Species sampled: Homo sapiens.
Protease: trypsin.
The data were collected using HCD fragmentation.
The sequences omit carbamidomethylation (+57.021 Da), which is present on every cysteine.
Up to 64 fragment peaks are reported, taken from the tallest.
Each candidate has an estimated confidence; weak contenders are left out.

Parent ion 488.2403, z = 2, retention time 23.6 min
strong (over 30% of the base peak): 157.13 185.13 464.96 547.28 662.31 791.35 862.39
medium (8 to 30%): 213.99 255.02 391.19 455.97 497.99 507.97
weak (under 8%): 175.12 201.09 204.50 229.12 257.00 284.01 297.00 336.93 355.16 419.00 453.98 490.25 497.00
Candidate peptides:
  IAEN(+0.98)GVSER (confident)
Modified residues: deamidation on N4; Backbone bonds with an ion: 6 of 8; Residues the ladder does not order: G5-V6, S7-E8
Peak identities: a2 157.13, y1 175.12, b2 185.13, AE internal 201.09, y3 391.19, y5 547.28, y6 662.31, y7 791.35, y8 862.39